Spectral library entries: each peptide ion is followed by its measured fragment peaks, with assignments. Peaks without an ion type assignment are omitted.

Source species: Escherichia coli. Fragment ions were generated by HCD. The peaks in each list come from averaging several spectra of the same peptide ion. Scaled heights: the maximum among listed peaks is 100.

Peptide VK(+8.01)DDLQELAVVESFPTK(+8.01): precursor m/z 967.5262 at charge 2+
<peaks>
mz:101.071 height:12 assignment:Imm-Q
mz:120.081 height:26 assignment:Imm-F
mz:137.116 height:100 assignment:y1-H2O
mz:155.127 height:22 assignment:y1
mz:236.184 height:8 assignment:b2
mz:238.163 height:8 assignment:y2-H2O
mz:256.174 height:22 assignment:y2
mz:298.139 height:8 assignment:int VES-H2O
mz:314.170 height:5 assignment:int ELA
mz:316.149 height:6 assignment:int VES
mz:335.216 height:10 assignment:y3-H2O
mz:344.144 height:7 assignment:int DDL
mz:351.211 height:8 assignment:b3
mz:353.227 height:73 assignment:y3
mz:367.169 height:6 assignment:int K(+8.01)DD
mz:466.237 height:10 assignment:b4
mz:480.253 height:5 assignment:int K(+8.01)DDL
mz:500.295 height:13 assignment:y4
mz:587.326 height:12 assignment:y5
mz:716.369 height:9 assignment:y6
mz:815.437 height:9 assignment:y7
mz:985.544 height:7 assignment:y9
mz:1020.544 height:7 assignment:b9
</peaks>
Probability: 99%

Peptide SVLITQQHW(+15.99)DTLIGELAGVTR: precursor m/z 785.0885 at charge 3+
<peaks>
mz:101.072 height:7 assignment:Imm-Q
mz:110.072 height:19 assignment:Imm-H
mz:159.092 height:7 assignment:Imm-W
mz:159.113 height:62 assignment:a2
mz:171.113 height:7 assignment:int IG
mz:175.120 height:22 assignment:y1
mz:187.108 height:50 assignment:b2
mz:199.181 height:15 assignment:int LI-CO
mz:201.123 height:7 assignment:int VT
mz:227.176 height:9 assignment:int LI
mz:276.167 height:7 assignment:y2
mz:300.191 height:45 assignment:b3
mz:358.172 height:7 assignment:int TQQ
mz:432.257 height:36 assignment:y4
mz:495.231 height:11 assignment:int TQQH
mz:503.294 height:38 assignment:y5
mz:616.378 height:22 assignment:y6
mz:663.328 height:9 assignment:b11 2+
mz:714.877 height:61 assignment:y13-H2O 2+
mz:745.419 height:15 assignment:y7
mz:802.442 height:100 assignment:y8
mz:879.495 height:9 assignment:a8
mz:907.500 height:23 assignment:b8
mz:911.953 height:8 assignment:y16-NH3 2+
mz:915.527 height:36 assignment:y9
mz:920.465 height:9 assignment:y16 2+
mz:970.986 height:14 assignment:y17 2+
mz:971.495 height:19 assignment:y17 2+ iso1
mz:1084.072 height:8 assignment:y19 2+
mz:1084.571 height:14 assignment:y19 2+ iso1
mz:1129.644 height:11 assignment:y11
mz:1428.753 height:23 assignment:y13-H2O
</peaks>
Probability: 98%